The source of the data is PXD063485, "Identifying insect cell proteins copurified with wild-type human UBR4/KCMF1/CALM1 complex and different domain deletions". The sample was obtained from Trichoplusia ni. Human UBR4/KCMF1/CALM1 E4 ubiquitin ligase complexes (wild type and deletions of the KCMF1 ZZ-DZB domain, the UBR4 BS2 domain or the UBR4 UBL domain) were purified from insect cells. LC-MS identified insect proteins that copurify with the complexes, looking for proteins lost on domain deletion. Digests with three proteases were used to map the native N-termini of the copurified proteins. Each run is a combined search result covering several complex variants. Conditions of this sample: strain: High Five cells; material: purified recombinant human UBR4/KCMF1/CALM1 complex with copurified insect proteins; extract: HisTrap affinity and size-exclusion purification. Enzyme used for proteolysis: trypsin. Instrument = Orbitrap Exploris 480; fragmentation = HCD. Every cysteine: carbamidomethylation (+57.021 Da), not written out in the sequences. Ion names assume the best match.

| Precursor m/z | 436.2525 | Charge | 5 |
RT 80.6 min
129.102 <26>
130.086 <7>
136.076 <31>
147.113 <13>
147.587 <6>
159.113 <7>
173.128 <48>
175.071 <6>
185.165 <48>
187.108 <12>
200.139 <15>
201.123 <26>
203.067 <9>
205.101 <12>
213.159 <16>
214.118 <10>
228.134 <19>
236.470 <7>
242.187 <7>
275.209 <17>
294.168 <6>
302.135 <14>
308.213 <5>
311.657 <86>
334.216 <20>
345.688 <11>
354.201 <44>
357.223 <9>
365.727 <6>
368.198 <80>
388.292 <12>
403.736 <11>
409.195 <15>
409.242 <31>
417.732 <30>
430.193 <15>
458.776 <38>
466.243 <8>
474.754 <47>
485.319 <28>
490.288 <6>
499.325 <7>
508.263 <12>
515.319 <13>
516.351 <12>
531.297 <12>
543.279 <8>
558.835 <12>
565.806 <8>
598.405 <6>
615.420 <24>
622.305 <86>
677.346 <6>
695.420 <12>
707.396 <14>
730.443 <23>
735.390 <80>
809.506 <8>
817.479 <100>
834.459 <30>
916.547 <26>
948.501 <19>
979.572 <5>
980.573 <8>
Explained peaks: 147.113 is y1, 275.209 is y2, 388.292 is y3, 516.351 is y4, 615.420 is y5, 308.213 is y5(2+), 730.443 is y6, 365.727 is y6(2+), 817.479 is y7, 409.242 is y7(2+), 916.547 is y8, 458.776 is y8(2+), 515.319 is y9(2+), 558.835 is y10(2+), 294.168 is b2, 147.587 is b2(2+), 409.195 is b3, 205.101 is b3(2+), 508.263 is b4, 622.305 is b5, 311.657 is b5(2+), 735.390 is b6, 368.198 is b6(2+), 834.459 is b7, 417.732 is b7(2+), 948.501 is b8, 474.754 is b8(2+), 531.297 is b9(2+), 129.102 is y1-H2O, 130.086 is y1-NH3, 499.325 is y4-NH3, 466.243 is b8-NH3(2+), 565.806 is b10-H2O(2+), 707.396 is a6, 159.113 is internal-VS-CO, 173.128 is internal-LS-CO, 175.071 is internal-SD-CO, 185.165 is internal-IV-CO, 187.108 is internal-VS, 200.139 is internal-NI-CO, 201.123 is internal-LS, 203.067 is internal-SD, 213.159 is internal-IV, 214.118 is internal-VN, 228.134 is internal-NI, 242.187 is internal-IK, 302.135 is internal-VSD, 430.193 is internal-SDVQ
Possible peptides:
- RHDVNIVNLSLVSDVQIKK (confidence 0.99)
Mods: none
Elemental formula: C95H165N29O29
Precursor error: -3.1 ppm
Explained intensity: 84%
Bonds covered: 17 of 18
Protein match: Protein LSM12 homolog A-like (LOC113491639, A0A7E5V8A1)
Residues: 52-70
Species: Trichoplusia ni
Precursor neutral mass: 2176.226 Da